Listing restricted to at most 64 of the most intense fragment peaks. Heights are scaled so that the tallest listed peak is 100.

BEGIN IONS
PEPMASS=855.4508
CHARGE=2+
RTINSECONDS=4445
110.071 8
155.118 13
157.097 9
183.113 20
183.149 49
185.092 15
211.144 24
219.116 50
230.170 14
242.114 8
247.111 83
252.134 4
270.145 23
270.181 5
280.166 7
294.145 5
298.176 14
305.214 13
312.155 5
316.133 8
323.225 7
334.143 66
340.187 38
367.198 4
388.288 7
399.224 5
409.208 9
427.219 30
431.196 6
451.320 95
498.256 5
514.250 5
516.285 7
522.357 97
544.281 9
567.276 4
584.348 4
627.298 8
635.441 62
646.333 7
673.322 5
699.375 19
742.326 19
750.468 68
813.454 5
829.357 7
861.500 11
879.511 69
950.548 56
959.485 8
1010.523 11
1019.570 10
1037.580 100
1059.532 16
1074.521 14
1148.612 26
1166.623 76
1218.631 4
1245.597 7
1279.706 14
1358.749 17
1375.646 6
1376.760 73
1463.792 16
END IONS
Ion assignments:
internal SP-CO	157.097
b2-CH4SO	183.113
internal PI-CO	183.149
internal SP	185.092
internal PI	211.144
a2	219.116
b2	247.111
b3-CH4SO	270.145
internal SPI-H2O	280.166
internal SPI	298.176
whole tag	305.214
b3-H2O	316.133
b3	334.143
internal PIE	340.187
b4-CH4SO	367.198
internal SPIE	427.219
b4	431.196
y1	451.320
internal PIESA	498.256
a5	516.285
y2	522.357
b5	544.281
internal PIESAE	627.298
y3	635.441
b6	673.322
y4	750.468
y5-H2O	861.500
y5	879.511
y6	950.548
y7-H2O	1019.570
y7	1037.580
y8-H2O	1148.612
y8	1166.623
y9	1279.706
y10-H2O	1358.749
y10	1376.760
y11	1463.792
Best candidate: M[Oxidation]VSPIESAEDLAK[TMTpro]
Match confidence: 99%
PTMs: oxidation on M1 and a TMTpro tag on K13 | Molecular formula: C67[13C]7H125N15[15N]2O26S | Monoisotopic mass: 1708.8878 Da | Error: -0.4 ppm | Bonds covered: 11 of 12 | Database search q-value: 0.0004 | Precursor neutral mass: 1708.887 Da

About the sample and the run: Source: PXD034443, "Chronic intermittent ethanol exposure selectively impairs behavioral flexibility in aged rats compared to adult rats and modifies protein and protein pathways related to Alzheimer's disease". This one is from Rattus norvegicus. Experimental condition: material: hippocampus; time: young adult (8 weeks old at start); tmt mix: ethanol gavage and water gavage rats; fraction: 8. Digestion: trypsin. Instrument of acquisition: Q Exactive HF.